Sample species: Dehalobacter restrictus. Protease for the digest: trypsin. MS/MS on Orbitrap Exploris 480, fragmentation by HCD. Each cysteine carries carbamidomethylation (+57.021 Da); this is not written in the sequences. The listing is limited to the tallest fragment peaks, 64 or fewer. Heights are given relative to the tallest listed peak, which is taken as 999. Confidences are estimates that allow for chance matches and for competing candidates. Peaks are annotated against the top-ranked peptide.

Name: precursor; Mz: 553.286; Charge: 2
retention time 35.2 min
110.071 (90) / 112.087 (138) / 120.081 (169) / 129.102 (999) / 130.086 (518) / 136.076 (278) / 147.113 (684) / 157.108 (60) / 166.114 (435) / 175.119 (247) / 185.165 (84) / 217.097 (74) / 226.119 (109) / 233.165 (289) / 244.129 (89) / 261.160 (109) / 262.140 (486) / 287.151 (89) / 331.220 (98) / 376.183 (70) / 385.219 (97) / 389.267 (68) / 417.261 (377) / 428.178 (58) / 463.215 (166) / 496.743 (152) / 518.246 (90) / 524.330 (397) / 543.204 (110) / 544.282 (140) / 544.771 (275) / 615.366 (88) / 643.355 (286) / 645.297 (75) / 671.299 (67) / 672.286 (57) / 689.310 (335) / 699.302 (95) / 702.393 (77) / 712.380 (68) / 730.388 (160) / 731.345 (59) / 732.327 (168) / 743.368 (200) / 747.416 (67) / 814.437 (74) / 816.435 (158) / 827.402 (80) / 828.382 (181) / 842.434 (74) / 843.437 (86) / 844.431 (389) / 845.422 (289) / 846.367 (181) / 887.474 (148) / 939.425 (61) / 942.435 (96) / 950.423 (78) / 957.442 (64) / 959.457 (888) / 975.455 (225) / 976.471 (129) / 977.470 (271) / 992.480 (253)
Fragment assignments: 129.102 (y1-H2O), 959.457 (b8), 147.113 (y1), 130.086 (y1-NH3), 262.140 (y2), 844.431 (b7), 417.261 (b3), 689.310 (y6), 233.165 (a2), 643.355 (b5), 544.771 (precursor-NH3^2+), 992.480 (y8), 975.455 (y8-NH3), 828.382 (y7-NH3), 120.081 (Imm-F), 463.215 (y4), 730.388 (b6), 816.435 (a7), 496.743 (y8^2+), 544.282 (precursor-H2O^2+), 112.087 (Imm-R-NH3), 543.204 (internal PESND), 261.160 (b2), 942.435 (b8-NH3), 244.129 (y2-H2O), 615.366 (a5), 827.402 (b7-NH3), 702.393 (a6), 376.183 (y3), 712.380 (b6-H2O), 389.267 (a3), 671.299 (y6-H2O), 428.178 (internal PESN), 672.286 (y6-NH3)
Proposed peptide: IFRPESNDK
P(correct): 0.99
Other possibilities: n/a
PTMs: none; Calculated monoisotopic mass: 1104.5564 Da; Share of listed intensity explained: 66%; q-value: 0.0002; Neutral mass: 1104.557 Da; Specificity: one end was not made by the enzyme; Residues the ladder does not order: P4-E5